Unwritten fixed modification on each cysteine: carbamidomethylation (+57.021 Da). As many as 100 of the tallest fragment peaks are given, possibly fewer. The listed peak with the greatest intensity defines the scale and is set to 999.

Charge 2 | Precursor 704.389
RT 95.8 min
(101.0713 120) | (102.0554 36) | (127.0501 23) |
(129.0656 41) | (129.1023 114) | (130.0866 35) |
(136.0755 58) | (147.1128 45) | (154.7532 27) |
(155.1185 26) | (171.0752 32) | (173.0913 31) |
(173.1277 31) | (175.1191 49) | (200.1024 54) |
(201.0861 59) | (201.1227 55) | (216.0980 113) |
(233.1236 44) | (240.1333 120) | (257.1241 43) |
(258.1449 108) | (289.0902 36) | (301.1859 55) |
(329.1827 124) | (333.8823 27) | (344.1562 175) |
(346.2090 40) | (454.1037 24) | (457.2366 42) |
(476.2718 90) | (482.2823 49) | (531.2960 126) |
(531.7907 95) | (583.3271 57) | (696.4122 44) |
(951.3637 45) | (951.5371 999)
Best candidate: ISGAQPSAITGHLR
How sure: 99%
Mods: none | Bond coverage: 8 of 13 | From protein: Eukaryotic translation initiation factor 6 (EIF6, B3RIN6) | Residues: 224-237 | Measured neutral mass: 1406.763 Da | Order taken from the database: I1-S2, P6-A8, G11-L13
Annotated peaks: 175.1191 -> y1 | 482.2823 -> y4 | 583.3271 -> y5 | 696.4122 -> y6 | 951.5371 -> y9 | 476.2718 -> y9^2 | 201.1227 -> b2 | 258.1449 -> b3 | 329.1827 -> b4 | 457.2366 -> b5 | 531.2960 -> y10-18^2 | 531.7907 -> y10-17^2 | 240.1333 -> b3-18 | 173.1277 -> a2 | 301.1859 -> a4 | 129.0656 -> int. GA | 200.1024 -> int. AQ | 216.0980 -> int. SGA | 257.1241 -> int. GAQ | 344.1562 -> int. SGAQ | 101.0713 -> Imm-Q

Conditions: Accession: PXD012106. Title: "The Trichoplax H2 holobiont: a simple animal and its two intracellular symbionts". Taxonomy: Trichoplax sp. H2. The protease here was trypsin. MS/MS on Q Exactive, fragmentation by HCD.